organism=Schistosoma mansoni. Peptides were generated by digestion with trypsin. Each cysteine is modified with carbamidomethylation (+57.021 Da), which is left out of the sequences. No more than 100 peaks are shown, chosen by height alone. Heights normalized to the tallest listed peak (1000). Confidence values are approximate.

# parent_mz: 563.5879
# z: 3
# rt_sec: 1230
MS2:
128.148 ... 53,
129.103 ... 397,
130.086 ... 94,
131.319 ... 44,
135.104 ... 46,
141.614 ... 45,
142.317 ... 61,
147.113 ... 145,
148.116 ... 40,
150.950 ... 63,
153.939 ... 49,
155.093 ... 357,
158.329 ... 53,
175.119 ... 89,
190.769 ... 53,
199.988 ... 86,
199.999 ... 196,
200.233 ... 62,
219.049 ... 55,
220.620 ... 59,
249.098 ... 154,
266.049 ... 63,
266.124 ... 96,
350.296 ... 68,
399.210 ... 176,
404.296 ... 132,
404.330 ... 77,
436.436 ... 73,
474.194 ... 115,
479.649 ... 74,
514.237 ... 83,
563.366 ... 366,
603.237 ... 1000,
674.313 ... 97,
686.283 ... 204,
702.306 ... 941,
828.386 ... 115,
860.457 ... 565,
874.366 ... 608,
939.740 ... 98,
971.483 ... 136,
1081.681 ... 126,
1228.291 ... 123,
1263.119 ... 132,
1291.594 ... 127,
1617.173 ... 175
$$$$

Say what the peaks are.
{"603.237": "b5", "702.306": "b6", "874.366": "y8", "686.283": "y6", "399.210": "y3", "474.194": "b4", "674.313": "a6", "175.119": "y1", "514.237": "y4"}

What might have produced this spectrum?
RSDDEVISTGDDHSR, 99%

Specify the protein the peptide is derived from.
AB hydrolase-1 domain-containing protein (A0A5K4F2F0), residues 400 to 414; the same sequence is also encoded elsewhere (other genes: 1).

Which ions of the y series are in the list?
y1, y3, y4, y6 and y8.